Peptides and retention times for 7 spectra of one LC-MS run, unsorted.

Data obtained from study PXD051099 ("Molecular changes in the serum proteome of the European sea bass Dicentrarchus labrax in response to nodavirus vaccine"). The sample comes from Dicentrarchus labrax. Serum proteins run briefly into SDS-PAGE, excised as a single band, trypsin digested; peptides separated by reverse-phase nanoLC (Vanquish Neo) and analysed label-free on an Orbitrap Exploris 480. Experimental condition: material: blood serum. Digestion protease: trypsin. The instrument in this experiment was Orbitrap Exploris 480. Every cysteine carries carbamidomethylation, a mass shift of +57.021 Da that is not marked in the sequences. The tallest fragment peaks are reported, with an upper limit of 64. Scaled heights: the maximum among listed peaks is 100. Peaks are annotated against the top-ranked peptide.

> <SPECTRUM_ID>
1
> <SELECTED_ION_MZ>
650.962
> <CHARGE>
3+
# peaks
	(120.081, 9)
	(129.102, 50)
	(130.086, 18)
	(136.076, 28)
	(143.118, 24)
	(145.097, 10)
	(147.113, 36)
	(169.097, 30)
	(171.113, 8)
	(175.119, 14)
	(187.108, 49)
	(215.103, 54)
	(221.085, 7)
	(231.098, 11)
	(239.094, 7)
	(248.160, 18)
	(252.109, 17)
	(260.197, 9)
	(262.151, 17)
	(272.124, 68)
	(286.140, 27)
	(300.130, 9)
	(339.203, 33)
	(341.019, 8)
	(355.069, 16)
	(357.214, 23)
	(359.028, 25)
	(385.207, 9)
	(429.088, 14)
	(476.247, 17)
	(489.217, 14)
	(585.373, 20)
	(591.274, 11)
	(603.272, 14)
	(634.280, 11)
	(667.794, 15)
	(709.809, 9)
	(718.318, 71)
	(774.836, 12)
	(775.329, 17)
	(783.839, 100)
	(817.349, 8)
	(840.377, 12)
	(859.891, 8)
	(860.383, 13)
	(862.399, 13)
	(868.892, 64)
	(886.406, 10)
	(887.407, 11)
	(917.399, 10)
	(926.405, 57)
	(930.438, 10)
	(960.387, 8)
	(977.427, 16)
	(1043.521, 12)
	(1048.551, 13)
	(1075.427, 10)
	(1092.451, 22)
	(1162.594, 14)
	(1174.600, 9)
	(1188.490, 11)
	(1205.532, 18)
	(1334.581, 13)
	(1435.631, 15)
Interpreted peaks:
* 129.10 = y1-18
* 130.09 = y1-17
* 143.12 = internal-GL-28
* 147.11 = y1
* 171.11 = internal-GL
* 187.11 = a2
* 215.10 = b2
* 231.10 = internal-TE
* 248.16 = y2
* 272.12 = b3
* 286.14 = internal-DGL
* 357.21 = a4
* 385.21 = b4
* 476.25 = y4
* 489.22 = y8^2+
* 591.27 = y5
* 603.27 = y10^2+
* 667.79 = y11^2+
* 709.81 = y12-17^2+
* 718.32 = y12^2+
* 774.84 = y13-18^2+
* 775.33 = y13-17^2+
* 783.84 = y13^2+
* 840.38 = y14^2+
* 859.89 = y15-18^2+
* 860.38 = y15-17^2+
* 862.40 = y7
* 868.89 = y15^2+
* 917.40 = y16-18^2+
* 926.41 = y16^2+
* 977.43 = y8
* 1075.43 = y9-17
* 1092.45 = y9
* 1205.53 = y10
* 1334.58 = y11
* 1435.63 = y12
Sequences that fit:
1. VDGLMTEIDDRDDNNTK (confident)
Eluted at 45.7 min

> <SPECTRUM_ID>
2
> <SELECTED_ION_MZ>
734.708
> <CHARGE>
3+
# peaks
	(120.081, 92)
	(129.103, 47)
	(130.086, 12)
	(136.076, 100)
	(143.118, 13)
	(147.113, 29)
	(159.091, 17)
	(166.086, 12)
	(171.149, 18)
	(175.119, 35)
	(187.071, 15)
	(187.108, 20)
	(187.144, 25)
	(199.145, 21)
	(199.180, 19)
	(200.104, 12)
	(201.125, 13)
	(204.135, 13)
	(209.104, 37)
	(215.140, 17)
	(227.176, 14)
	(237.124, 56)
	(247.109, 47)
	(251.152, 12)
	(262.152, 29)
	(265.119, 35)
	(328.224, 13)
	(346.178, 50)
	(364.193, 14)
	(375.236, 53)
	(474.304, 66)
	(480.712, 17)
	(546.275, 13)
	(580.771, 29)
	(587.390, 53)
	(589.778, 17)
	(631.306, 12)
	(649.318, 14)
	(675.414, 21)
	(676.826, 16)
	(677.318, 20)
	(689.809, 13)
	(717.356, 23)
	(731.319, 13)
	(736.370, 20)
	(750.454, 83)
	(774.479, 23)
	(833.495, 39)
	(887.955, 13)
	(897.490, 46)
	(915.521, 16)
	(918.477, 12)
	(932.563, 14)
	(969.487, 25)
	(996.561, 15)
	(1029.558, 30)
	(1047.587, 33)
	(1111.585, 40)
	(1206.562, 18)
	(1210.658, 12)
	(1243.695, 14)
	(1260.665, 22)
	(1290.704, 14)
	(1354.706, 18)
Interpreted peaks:
* 136.08 = immonium Y
* 171.15 = internal-VV-28
* 175.12 = y1
* 187.07 = internal-GE
* 187.11 = internal-SV
* 199.15 = internal-VV
* 200.10 = internal-AQ
* 201.13 = internal-TV
* 237.12 = a2
* 247.11 = b2-18
* 262.15 = y2
* 265.12 = b2
* 346.18 = b3-18
* 375.24 = y3
* 474.30 = y4
* 587.39 = y5
* 631.31 = b6-18
* 649.32 = b6
* 750.45 = y6
* 833.50 = y7-64
* 897.49 = y7
* 932.56 = y8-64
* 996.56 = y8
* 1047.59 = y9-64
* 1111.59 = y9
* 1206.56 = b12
* 1210.66 = y10
* 1290.70 = y12-64
* 1354.71 = y12
Sequences that fit:
1. YTVVGEAQGSVDVM[+15.9949]YLVLSR (confident)
Eluted at 98.3 min

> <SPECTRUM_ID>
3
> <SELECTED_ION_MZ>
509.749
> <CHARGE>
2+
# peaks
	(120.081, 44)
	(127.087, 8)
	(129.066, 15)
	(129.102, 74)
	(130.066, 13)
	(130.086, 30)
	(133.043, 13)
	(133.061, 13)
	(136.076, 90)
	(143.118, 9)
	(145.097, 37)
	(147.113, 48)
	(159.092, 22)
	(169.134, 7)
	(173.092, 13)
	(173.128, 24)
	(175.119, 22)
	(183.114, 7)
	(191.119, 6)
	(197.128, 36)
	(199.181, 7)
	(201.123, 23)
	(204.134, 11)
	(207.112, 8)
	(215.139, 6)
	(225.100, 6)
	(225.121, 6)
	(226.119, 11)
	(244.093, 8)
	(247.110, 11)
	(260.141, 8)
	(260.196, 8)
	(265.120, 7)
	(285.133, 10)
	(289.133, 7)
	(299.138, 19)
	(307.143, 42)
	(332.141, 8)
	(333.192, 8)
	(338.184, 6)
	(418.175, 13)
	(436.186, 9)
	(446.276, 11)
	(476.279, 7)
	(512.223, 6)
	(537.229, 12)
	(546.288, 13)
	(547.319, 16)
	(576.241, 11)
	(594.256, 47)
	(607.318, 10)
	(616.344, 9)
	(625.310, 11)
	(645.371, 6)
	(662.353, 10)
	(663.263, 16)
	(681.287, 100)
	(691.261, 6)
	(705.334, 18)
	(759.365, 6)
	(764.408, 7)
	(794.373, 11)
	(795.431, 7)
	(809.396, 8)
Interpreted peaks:
* 129.10 = y1-18
* 130.09 = y1-17
* 133.04 = immonium C(cam)
* 147.11 = y1
* 197.13 = a2
* 207.11 = b2-18
* 225.12 = b2
* 289.13 = y2-18
* 307.14 = y2
* 332.14 = y6-18^2+
* 418.18 = y3-18
* 436.19 = y3
* 537.23 = y4
* 576.24 = y5-18
* 594.26 = y5
* 681.29 = y6
* 794.37 = y7
Sequences that fit:
1. [-17.0265]-QILSGTECK (confident)
Eluted at 47.2 min

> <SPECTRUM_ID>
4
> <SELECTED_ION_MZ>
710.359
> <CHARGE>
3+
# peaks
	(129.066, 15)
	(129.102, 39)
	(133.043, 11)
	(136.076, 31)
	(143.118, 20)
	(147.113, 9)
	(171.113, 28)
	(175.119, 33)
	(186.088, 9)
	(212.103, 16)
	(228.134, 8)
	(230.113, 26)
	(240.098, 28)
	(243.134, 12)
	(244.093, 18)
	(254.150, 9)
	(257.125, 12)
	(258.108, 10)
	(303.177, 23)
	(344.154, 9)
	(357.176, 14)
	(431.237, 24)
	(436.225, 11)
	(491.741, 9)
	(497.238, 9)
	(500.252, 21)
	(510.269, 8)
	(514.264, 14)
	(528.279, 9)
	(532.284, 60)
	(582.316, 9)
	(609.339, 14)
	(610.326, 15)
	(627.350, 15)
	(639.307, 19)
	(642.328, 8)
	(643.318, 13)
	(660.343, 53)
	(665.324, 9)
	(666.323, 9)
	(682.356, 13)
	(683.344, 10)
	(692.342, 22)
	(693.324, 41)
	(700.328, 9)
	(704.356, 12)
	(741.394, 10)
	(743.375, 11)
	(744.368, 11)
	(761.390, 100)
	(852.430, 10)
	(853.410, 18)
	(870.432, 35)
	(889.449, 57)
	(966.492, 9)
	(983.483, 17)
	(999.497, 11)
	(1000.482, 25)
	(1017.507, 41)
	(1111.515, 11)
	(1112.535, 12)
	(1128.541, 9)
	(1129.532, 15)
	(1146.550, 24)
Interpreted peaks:
* 143.12 = a2
* 171.11 = b2
* 175.12 = y1
* 212.10 = internal-TQ-18
* 228.13 = internal-NI
* 230.11 = internal-TQ
* 240.10 = internal-EQ-18
* 243.13 = internal-EL
* 244.09 = internal-NE
* 254.15 = b3-18
* 257.13 = internal-QQ
* 258.11 = internal-EQ
* 303.18 = y2
* 344.15 = internal-TQN
* 357.18 = internal-INE
* 431.24 = y3
* 436.23 = y7-18^2+
* 497.24 = b5-17
* 500.25 = y8-18^2+
* 514.26 = b5
* 532.28 = y4
* 609.34 = b6-18
* 610.33 = b6-17
* 627.35 = b6
* 642.33 = y5-18
* 643.32 = y5-17
* 660.34 = y5
* 704.36 = precursor-18^3+
* 741.39 = b7
* 743.38 = y6-18
* 744.37 = y6-17
* 761.39 = y6
* 852.43 = b8-18
* 853.41 = b8-17
* 870.43 = b8
* 889.45 = y7
* 966.49 = b9-17
* 999.50 = y8-18
* 1000.48 = y8-17
* 1017.51 = y8
* 1128.54 = y9-18
* 1129.53 = y9-17
* 1146.55 = y9
Sequences that fit:
1. VATQNINELEQQTQTQQR (confident)
Eluted at 42.6 min

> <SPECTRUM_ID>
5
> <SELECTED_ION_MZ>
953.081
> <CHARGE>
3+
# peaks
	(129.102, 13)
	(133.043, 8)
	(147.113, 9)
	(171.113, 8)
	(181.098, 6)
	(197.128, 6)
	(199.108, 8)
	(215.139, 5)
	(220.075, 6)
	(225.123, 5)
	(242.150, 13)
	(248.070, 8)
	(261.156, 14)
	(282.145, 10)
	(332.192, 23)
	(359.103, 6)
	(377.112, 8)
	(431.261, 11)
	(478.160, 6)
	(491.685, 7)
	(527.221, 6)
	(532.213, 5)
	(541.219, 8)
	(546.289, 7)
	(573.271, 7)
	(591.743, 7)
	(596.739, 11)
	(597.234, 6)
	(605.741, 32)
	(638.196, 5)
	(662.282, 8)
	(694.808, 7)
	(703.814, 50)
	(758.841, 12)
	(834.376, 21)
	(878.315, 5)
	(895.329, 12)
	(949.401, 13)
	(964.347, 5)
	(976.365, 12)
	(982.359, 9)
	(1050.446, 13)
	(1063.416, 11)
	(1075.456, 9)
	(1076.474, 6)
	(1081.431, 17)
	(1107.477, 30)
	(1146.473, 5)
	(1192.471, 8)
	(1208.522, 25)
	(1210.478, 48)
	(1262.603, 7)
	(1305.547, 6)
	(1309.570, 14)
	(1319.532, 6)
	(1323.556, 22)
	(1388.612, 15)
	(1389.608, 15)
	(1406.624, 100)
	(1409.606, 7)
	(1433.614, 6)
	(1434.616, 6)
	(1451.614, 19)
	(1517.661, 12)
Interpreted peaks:
* 129.10 = y1-18
* 133.04 = a1
* 147.11 = y1
* 171.11 = internal-VA
* 181.10 = internal-PT-18
* 199.11 = internal-PT
* 220.08 = a2
* 242.15 = internal-IQ
* 248.07 = b2
* 261.16 = y2
* 332.19 = y3
* 359.10 = b3-18
* 377.11 = b3
* 431.26 = y4
* 478.16 = b4
* 491.69 = b8^2+
* 532.21 = b9-18^2+
* 541.22 = b9^2+
* 546.29 = y5
* 596.74 = b10-18^2+
* 605.74 = b10^2+
* 638.20 = b5
* 662.28 = b11^2+
* 694.81 = y13-18^2+
* 703.81 = y13^2+
* 758.84 = y14-18^2+
* 834.38 = y7
* 895.33 = b7
* 949.40 = y8
* 964.35 = b8-18
* 982.36 = b8
* 1050.45 = y9
* 1063.42 = b9-18
* 1081.43 = b9
* 1107.48 = y10
* 1192.47 = b10-18
* 1208.52 = y11
* 1210.48 = b10
* 1305.55 = b11-18
* 1309.57 = y12
* 1323.56 = b11
* 1388.61 = y13-18
* 1389.61 = y13-17
* 1406.62 = y13
* 1433.61 = b12-18
* 1434.62 = b12-18 M+1
* 1451.61 = b12
* 1517.66 = y14-17
Sequences that fit:
1. CSETCKESVEIQPTTGTDCQDVANK (confident)
Eluted at 33.0 min

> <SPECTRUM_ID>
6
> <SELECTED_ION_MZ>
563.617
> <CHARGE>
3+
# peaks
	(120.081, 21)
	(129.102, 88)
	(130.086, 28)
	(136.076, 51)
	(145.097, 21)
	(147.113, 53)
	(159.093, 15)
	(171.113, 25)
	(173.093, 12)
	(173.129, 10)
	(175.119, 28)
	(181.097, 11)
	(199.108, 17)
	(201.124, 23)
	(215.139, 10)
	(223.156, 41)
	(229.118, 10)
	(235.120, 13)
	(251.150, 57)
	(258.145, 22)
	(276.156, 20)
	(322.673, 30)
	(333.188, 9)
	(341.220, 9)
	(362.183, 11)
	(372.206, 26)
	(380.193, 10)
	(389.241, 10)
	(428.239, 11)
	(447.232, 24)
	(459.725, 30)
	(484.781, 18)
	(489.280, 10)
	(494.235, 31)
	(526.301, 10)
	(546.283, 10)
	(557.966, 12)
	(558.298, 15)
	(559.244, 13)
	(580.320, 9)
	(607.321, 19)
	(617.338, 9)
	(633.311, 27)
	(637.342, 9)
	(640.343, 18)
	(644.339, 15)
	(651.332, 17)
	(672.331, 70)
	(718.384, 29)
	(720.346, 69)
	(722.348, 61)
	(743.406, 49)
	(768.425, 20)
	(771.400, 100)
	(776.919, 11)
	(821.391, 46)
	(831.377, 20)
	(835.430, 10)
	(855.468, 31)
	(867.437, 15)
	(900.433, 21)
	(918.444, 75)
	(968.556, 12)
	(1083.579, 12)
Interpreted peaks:
* 159.09 = immonium W
* 175.12 = y1
* 333.19 = y3
* 447.23 = y4
* 459.73 = y8^2+
* 559.24 = b5
* 633.31 = y5
* 644.34 = a6
* 672.33 = b6
* 720.35 = y6
* 722.35 = b13^2+
* 743.41 = a7
* 771.40 = b7
* 821.39 = y7
* 900.43 = y8-18
* 918.44 = y8
Sequences that fit:
1. SEGRELVPTSWNSAR (confident)
Eluted at 41.8 min

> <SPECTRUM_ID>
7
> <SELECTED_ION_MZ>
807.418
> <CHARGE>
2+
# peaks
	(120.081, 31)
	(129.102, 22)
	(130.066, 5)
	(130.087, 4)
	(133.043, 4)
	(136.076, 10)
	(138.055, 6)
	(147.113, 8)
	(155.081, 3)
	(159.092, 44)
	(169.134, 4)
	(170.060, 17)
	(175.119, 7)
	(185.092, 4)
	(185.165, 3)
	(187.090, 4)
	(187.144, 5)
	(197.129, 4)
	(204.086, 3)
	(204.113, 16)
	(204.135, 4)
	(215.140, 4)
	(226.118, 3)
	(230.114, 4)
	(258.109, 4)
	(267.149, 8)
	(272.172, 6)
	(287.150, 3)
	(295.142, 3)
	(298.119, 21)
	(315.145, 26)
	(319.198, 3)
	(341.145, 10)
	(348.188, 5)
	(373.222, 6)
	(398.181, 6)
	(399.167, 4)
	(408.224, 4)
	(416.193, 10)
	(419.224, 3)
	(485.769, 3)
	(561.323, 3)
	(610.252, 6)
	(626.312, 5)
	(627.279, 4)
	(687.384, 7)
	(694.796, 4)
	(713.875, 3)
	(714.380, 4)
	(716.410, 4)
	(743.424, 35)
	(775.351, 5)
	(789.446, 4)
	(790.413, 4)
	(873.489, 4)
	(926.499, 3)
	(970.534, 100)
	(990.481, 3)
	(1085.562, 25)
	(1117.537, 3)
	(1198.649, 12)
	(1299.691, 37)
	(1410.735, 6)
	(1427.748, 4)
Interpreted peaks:
* 159.09 = immonium W
* 175.12 = y1
* 185.09 = internal-PS
* 187.14 = internal-TL-28
* 197.13 = internal-TL-18
* 215.14 = internal-TL
* 230.11 = internal-QT
* 272.17 = y2
* 287.15 = a2
* 298.12 = b2-17
* 315.15 = b2
* 373.22 = y3
* 398.18 = b3-18
* 399.17 = b3-17
* 416.19 = b3
* 485.77 = y9^2+
* 627.28 = b5-17
* 687.38 = y6
* 714.38 = y13^2+
* 873.49 = y8
* 970.53 = y9
* 1085.56 = y10
* 1198.65 = y11
* 1299.69 = y12
* 1410.74 = y13-17
* 1427.75 = y13
Sequences that fit:
1. WQTLDPSVNTVTPR (confident)
Eluted at 58.9 min